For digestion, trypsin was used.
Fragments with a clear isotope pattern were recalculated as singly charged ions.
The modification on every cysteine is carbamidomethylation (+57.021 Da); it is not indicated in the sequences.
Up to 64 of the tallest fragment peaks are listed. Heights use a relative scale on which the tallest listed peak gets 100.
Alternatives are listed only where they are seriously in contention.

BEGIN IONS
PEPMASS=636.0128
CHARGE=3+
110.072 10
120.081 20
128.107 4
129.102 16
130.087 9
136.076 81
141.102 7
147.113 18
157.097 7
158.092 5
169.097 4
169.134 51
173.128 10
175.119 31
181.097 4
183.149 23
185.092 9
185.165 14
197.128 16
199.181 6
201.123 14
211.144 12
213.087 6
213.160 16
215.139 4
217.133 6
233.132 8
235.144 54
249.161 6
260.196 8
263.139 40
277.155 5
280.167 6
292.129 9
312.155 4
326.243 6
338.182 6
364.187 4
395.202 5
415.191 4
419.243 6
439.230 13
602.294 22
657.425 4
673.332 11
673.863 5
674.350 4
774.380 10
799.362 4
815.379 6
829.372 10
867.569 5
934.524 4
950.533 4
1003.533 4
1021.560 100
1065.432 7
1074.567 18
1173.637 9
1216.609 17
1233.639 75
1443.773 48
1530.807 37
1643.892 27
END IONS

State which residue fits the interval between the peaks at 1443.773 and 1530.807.
The match is serine (S): gap 87.034, residue mass 87.032.

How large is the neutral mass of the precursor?
It is 1905.017 Da, since (m/z − 1.00728) × 3 gives that value.

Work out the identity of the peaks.
120.081 = Imm-F, 136.076 = Imm-Y, 157.097 = internal SP-28, 158.092 = y1-17, 173.128 = internal LS-28, 175.119 = y1, 183.149 = internal PL-28, 185.092 = internal SP, 201.123 = internal LS, 211.144 = internal PL, 213.087 = internal PD, 235.144 = a2, 249.161 = internal YL-28, 263.139 = b2, 277.155 = internal YL, 364.187 = internal YLS, 419.243 = y3, 673.863 = y11^2, 934.524 = y7, 1021.560 = y8, 1216.609 = y10-17, 1233.639 = y10, 1443.773 = y12, 1530.807 = y13, 1643.892 = y14

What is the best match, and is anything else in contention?
VYLSPLPDSPYVRPFR
Confidence in the match: firm

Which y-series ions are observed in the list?
y1, y3, y7, y8, y10, y11, y12, y13 and y14.

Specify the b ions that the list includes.
b2.